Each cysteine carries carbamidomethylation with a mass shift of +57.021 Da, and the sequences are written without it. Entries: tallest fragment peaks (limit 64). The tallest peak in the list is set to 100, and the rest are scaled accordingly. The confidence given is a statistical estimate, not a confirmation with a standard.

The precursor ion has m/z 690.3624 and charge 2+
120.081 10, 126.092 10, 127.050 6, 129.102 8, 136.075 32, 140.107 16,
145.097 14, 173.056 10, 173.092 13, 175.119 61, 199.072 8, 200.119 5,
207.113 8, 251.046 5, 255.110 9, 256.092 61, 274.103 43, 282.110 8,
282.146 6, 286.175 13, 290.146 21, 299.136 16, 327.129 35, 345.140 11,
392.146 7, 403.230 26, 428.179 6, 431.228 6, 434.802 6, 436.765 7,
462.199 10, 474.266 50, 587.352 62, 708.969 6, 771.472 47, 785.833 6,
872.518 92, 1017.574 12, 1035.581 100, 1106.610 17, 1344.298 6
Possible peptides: {"GDTAYTK(+56.03)LALDR": "90%"}
Molecular formula: C60H98N16O21; Precursor error: +0.7 ppm; Backbone bonds with an ion: 10 of 11; Species: Mus musculus
Peak assignments:
120.081 10 (unknown), 126.092 10 (unknown), 127.050 6 (unknown), 129.102 8 (unknown), 136.075 32 (imm. Y), 140.107 16 (unknown),
145.097 14 (internal TA-CO), 173.056 10 (b2), 173.092 13 (internal TA), 175.119 61 (y1), 199.072 8 (unknown), 200.119 5 (unknown),
207.113 8 (unknown), 251.046 5 (unknown), 255.110 9 (unknown), 256.092 61 (b3-H2O), 274.103 43 (b3), 282.110 8 (unknown),
282.146 6 (unknown), 286.175 13 (internal TK(+56.03)), 290.146 21 (y2), 299.136 16 (unknown), 327.129 35 (b4-H2O), 345.140 11 (b4),
392.146 7 (unknown), 403.230 26 (y3), 428.179 6 (unknown), 431.228 6 (unknown), 434.802 6 (unknown), 436.765 7 (y7 2+),
462.199 10 (unknown), 474.266 50 (y4), 587.352 62 (y5), 708.969 6 (unknown), 771.472 47 (y6), 785.833 6 (unknown),
872.518 92 (y7), 1017.574 12 (y8-H2O), 1035.581 100 (y8), 1106.610 17 (y9), 1344.298 6 (unknown)

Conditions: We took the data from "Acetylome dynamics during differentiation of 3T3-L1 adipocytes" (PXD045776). Species of origin: Mus musculus. Conditions of this sample: strain: 3T3-L1; material: differentiating adipocyte cells; extract: acetyl-lysine peptide immunoaffinity enrichment. Proteolytic enzyme: trypsin. The experiment used Q Exactive HF as its mass spectrometer.